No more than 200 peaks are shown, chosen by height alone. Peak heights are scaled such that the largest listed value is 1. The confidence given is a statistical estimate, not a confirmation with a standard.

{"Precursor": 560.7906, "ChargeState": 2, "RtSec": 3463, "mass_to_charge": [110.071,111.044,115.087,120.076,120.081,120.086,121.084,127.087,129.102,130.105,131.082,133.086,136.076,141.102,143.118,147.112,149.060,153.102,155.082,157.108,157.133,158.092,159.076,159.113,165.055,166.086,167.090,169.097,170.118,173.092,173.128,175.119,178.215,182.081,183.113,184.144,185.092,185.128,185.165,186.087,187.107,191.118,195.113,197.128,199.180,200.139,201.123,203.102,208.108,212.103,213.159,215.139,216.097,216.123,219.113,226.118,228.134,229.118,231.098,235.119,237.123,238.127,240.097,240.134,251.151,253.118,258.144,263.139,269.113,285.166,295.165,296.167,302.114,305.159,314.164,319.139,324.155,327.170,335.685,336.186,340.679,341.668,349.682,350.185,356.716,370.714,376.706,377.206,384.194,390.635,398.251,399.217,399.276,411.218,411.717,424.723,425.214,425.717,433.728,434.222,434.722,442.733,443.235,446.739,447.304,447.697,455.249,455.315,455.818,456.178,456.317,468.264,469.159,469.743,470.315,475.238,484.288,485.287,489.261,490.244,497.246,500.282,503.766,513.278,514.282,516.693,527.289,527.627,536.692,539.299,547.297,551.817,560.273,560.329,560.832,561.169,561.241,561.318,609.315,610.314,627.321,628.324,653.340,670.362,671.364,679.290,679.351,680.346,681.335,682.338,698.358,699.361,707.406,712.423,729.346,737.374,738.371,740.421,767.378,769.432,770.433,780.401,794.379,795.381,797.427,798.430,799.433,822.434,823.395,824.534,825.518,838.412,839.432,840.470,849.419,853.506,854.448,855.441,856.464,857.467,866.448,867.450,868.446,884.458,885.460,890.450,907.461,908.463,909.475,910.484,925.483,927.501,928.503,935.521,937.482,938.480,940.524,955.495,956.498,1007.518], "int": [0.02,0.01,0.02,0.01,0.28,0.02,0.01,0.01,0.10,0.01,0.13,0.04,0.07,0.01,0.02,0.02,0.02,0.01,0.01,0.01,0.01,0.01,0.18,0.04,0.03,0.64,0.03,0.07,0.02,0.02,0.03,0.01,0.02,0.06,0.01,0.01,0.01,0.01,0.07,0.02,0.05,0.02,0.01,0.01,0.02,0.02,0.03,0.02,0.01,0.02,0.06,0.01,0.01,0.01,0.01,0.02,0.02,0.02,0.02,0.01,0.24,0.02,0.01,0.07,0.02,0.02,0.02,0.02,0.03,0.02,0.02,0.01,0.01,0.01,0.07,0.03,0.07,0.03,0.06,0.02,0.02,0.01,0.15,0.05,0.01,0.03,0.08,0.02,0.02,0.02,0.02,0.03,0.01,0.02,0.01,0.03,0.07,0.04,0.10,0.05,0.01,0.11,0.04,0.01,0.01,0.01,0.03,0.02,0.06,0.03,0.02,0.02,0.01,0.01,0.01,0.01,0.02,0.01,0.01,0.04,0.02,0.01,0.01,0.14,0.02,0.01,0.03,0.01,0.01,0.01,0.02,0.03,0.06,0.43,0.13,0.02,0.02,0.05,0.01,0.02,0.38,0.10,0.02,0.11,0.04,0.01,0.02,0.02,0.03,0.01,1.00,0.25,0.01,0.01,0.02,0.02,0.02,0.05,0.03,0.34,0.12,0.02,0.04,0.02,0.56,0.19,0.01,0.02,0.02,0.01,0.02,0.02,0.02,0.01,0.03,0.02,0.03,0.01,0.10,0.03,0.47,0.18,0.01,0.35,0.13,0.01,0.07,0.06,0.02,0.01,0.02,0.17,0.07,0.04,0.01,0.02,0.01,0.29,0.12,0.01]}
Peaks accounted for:
immonium F 120.08
immonium F M+1 121.08
int SA-CO 131.08
int NA-CO 158.09
int SA 159.08
int VS-CO 159.11
y1 166.09
y1 M+1 167.09
int VS-H2O 169.10
int NA 186.09
int VS 187.11
int LD-CO 201.12
y2-H2O 219.11
int LD 229.12
y2 237.12
y2 M+1 238.13
int AVS-H2O 240.13
int AVS 258.14
b2 285.17
b5-H2O^2 305.16
b5^2 314.16
y3 324.16
b6-H2O^2 340.68
b6^2 349.68
b6^2 M+1 350.19
b3 398.25
b7^2 399.22
b8-H2O^2 433.73
b8-NH3^2 434.22
b8-NH3^2 M+1 434.72
b8^2 442.73
b8^2 M+1 443.24
b9-NH3^2 469.74
b4 513.28
b4 M+1 514.28
b5-H2O 609.32
b5 627.32
b5 M+1 628.32
a6 670.36
a6 M+1 671.36
b6-H2O 680.35
b6-NH3 681.34
b6-NH3 M+1 682.34
b6 698.36
b6 M+1 699.36
a7 769.43
a7 M+1 770.43
b7-NH3 780.40
b7 797.43
b7 M+1 798.43
b7 M+2 799.43
a8 856.46
a8 M+1 857.47
b8-H2O 866.45
b8-H2O M+1 867.45
b8-H2O M+2 868.45
b8 884.46
b8 M+1 885.46
a9 927.50
a9 M+1 928.50
b9-H2O 937.48
b9 955.50
b9 M+1 956.50
Sequence: RQLDNAVSAF
How sure: 0.99
Mods: none
Molecular formula: C48H77N15O16
Mass error: -0.6 ppm
Cleavages seen: 8 of 9
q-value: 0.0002
Source protein: Trafficking protein particle complex subunit 8 (TRAPPC8, Q9Y2L5)
Location: 615-624
Taxon: Homo sapiens
Observed mass: 1119.567 Da
Order not shown by the fragments: R1-Q2

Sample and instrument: Sample: Homo sapiens. Sample conditions: extract: HLA-I bound peptides (immunoprecipitation). Digestion protocol: none (no protease). How were the spectra acquired? On Orbitrap Fusion Lumos, using HCD.